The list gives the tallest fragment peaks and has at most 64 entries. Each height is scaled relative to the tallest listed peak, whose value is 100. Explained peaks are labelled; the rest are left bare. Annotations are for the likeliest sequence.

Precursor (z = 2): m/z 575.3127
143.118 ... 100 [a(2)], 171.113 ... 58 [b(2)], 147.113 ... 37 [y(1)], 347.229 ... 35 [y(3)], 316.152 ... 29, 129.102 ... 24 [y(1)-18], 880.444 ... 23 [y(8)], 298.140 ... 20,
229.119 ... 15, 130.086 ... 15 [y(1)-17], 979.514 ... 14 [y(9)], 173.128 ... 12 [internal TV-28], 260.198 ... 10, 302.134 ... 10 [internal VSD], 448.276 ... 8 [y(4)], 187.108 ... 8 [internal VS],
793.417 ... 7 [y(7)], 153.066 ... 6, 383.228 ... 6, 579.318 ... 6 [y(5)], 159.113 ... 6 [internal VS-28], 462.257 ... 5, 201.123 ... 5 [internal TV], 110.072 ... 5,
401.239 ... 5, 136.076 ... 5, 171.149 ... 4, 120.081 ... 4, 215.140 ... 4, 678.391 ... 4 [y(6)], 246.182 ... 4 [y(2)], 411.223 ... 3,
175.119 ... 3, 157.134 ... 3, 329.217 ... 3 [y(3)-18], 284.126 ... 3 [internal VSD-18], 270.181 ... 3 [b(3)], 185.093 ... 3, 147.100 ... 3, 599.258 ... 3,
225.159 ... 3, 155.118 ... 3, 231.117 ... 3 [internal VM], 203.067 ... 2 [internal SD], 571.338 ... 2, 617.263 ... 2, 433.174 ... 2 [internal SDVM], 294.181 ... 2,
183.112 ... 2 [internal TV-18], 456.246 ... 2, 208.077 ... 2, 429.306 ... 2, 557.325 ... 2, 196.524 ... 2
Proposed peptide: AVVSDVMTTVK (0.99)
Modified residues: none | Molecular formula: C49H88N12O17S | Precursor error: -0.2 ppm | Protein match: ABC transporter substrate-binding protein (ttg2D, Q0K680) | Position in protein: 37-47 | Protein's organism: Cupriavidus necator | Observed mass: 1148.611 Da | Residues whose order the peaks leave open: A1-V2

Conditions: Species: Cupriavidus necator H16. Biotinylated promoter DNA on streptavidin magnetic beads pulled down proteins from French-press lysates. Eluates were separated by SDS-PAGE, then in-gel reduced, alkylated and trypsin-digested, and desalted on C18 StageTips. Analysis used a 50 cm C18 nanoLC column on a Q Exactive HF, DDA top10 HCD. Conditions of this sample: strain: Re2058/pCB113 (derived from H16); material: promoter pull-down eluate from crude protein extract; medium: mineral salts medium with canola oil and urea; treatment: promoter DNA pull-down. Protease: trypsin. Analysis was carried out on Q Exactive HF. Where isotope peaks gave a fragment's charge, it was converted to its singly charged m/z.